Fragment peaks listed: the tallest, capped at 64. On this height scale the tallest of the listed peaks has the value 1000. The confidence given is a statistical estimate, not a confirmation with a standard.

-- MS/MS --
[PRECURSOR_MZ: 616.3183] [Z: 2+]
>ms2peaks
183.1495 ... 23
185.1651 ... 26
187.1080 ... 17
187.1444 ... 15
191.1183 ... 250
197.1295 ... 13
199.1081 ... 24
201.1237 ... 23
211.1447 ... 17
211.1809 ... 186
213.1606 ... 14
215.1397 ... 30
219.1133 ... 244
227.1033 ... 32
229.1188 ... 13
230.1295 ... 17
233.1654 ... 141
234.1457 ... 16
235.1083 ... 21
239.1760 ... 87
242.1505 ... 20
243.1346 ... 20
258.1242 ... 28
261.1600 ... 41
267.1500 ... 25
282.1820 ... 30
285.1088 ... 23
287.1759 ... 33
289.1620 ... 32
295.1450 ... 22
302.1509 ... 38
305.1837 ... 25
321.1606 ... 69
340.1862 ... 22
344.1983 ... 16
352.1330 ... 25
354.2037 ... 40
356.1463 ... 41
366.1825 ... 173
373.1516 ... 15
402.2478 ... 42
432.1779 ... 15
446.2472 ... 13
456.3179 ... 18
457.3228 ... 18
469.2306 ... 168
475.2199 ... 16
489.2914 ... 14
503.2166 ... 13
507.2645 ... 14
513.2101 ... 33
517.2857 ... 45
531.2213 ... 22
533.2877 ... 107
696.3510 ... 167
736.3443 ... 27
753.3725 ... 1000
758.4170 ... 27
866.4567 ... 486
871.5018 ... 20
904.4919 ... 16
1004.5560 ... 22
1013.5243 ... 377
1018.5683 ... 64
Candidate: AFFLGYMINR 0.99
Mods: none | Chemical formula: C59H86N14O13S | Precursor error: +0.1 ppm | Share of listed intensity explained: 68% | Cleavages seen: 7 of 9 | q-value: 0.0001 | Observed mass: 1230.622 Da | Residues whose order the peaks leave open: A1-F2, N9-R10
What each peak is: {"a2": 191.1183, "b2": 219.1133, "internal-FL-CO": 233.1654, "internal-FL": 261.1600, "internal-FF-CO": 267.1500, "y2": 289.1620, "internal-FF": 295.1450, "internal-GYM": 352.1330, "b3": 366.1825, "y3": 402.2478, "y8++": 507.2645, "y4": 533.2877, "y5": 696.3510, "y6-NH3": 736.3443, "y6": 753.3725, "y7": 866.4567, "y8": 1013.5243}

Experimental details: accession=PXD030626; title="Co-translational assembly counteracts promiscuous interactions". The biological source of the sample is Saccharomyces cerevisiae. Recorded for this sample: material: affinity pull-down eluate. The protease used was trypsin. Acquisition was done on Orbitrap Fusion Lumos. Charge deconvolution was applied to those fragments whose charge was readable.